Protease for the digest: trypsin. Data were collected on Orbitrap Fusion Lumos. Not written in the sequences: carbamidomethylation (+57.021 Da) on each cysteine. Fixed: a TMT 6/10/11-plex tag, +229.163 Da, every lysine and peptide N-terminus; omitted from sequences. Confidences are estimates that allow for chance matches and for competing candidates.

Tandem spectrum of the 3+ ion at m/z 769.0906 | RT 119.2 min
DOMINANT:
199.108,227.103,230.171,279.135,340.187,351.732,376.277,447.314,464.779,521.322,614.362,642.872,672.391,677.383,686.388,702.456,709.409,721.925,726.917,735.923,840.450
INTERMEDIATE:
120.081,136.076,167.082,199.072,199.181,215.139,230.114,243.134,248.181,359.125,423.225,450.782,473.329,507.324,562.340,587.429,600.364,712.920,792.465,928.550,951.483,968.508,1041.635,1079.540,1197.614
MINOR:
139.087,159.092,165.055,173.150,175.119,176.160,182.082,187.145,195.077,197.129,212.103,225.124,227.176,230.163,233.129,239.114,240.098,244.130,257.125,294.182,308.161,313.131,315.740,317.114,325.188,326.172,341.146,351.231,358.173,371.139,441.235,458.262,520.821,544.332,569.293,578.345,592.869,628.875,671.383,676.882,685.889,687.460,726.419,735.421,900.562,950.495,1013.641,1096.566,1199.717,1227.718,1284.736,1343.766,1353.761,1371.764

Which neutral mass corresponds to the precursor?
The neutral mass is 2304.250 Da, from (m/z − 1.00728) × 3.

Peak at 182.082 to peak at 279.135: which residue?
A gap of 97.053 fits proline (P), residue mass 97.053.

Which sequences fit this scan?
1) KDPELWGSVLLESNPY: 0.99

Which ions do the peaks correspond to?
- 136.076: Imm-Y
- 159.092: Imm-W
- 182.082: y1
- 199.108: int PE-CO
- 199.181: int LL-CO
- 212.103: int NP
- 215.139: int EL-CO
- 225.124: int EL-H2O
- 227.103: int PE
- 227.176: int LL
- 230.171: cleaved tag
- 243.134: int EL
- 244.130: int GSV
- 279.135: y2
- 340.187: int PEL
- 351.732: b2(2+)
- 464.779: b4(2+)
- 521.322: b5(2+)
- 587.429: b1
- 614.362: b6(2+)
- 642.872: b7(2+)
- 677.383: b8-H2O(2+)
- 686.388: b8(2+)
- 702.456: b2
- 726.917: b9-H2O(2+)
- 735.923: b9(2+)
- 792.465: b10(2+)
- 900.562: a4
- 928.550: b4
- 1013.641: a5
- 1041.635: b5
- 1199.717: a6
- 1227.718: b6
- 1284.736: b7
- 1343.766: a8
- 1353.761: b8-H2O
- 1371.764: b8